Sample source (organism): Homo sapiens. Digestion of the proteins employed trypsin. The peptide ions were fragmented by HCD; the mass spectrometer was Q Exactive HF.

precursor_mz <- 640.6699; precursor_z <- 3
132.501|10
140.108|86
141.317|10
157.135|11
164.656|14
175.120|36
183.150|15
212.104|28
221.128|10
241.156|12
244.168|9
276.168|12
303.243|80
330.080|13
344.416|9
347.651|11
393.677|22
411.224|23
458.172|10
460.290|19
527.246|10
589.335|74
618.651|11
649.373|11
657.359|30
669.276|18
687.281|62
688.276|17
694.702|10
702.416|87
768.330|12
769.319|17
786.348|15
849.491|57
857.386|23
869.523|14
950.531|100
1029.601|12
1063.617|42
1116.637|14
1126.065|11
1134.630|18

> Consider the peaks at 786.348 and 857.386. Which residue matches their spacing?
The peaks are 71.038 apart, matching alanine (A) with residue mass 71.037.

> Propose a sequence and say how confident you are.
{"QMTDPNVALTFLEK[Propionyl]TR": "strong, 90%"}

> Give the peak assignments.
175.120 y1 | 212.104 int PN | 276.168 y2 | 458.172 b4-H2O | 460.290 y3 | 589.335 y4 | 669.276 b6-H2O | 687.281 b6 | 702.416 y5 | 768.330 b7-H2O | 769.319 b7-NH3 | 786.348 b7 | 849.491 y6 | 857.386 b8 | 950.531 y7 | 1063.617 y8 | 1116.637 y9-H2O

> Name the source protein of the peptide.
26S proteasome non-ATPase regulatory subunit 13 (PSMD13, Q9UNM6), residues 86 to 101.

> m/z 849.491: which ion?
The signal at m/z 849.491 corresponds to y6, namely the last 6 residues (FLEKTR), charge 1+.

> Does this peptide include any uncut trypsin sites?
Missed cleavages: none.